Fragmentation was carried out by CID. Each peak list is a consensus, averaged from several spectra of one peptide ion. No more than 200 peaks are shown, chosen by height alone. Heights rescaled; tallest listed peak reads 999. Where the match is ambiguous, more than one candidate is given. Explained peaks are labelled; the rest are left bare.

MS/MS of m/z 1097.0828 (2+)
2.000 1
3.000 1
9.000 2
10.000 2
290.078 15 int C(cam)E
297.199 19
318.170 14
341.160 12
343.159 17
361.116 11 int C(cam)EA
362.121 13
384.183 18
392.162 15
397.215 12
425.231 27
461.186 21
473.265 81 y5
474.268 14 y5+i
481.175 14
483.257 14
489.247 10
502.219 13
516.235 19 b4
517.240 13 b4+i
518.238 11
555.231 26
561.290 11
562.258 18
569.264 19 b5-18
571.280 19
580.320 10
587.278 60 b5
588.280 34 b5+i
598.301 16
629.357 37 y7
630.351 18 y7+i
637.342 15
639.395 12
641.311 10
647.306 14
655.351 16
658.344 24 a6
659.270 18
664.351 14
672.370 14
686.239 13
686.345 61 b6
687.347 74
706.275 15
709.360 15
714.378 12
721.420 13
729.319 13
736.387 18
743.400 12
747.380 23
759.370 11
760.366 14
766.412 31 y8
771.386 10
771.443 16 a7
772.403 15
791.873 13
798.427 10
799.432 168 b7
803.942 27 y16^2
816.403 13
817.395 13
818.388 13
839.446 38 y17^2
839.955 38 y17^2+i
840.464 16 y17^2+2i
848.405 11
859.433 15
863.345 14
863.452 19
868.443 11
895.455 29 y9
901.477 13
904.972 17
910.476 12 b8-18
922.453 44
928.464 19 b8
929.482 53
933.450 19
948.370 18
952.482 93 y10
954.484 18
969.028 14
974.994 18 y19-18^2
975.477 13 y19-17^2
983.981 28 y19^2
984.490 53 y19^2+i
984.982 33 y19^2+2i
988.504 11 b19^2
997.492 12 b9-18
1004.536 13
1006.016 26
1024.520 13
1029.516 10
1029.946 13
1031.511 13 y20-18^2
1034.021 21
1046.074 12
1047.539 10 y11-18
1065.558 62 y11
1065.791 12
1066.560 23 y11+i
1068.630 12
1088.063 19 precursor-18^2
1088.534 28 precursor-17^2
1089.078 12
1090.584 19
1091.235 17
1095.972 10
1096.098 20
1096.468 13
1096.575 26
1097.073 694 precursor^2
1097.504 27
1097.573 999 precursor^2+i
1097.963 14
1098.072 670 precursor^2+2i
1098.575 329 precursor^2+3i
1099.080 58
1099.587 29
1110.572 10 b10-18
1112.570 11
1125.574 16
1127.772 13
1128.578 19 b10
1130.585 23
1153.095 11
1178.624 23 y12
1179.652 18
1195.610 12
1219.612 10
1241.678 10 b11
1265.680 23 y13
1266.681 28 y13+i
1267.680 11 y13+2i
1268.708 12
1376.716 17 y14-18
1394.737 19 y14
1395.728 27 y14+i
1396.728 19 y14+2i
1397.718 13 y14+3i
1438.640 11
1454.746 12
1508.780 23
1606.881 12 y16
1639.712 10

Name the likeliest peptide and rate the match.
LLC(cam)EAVLESIIGEHGVSPAAK
ID confidence: 99%

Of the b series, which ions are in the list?
b4, b5, b6, b7, b8, b10, b11 and b19.

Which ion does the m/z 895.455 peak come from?
That peak, m/z 895.455, is y9: the last 9 residues (EHGVSPAAK), charge 1+.

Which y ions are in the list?
y5, y7, y8, y9, y10, y11, y12, y13, y14, y16, y17 and y19.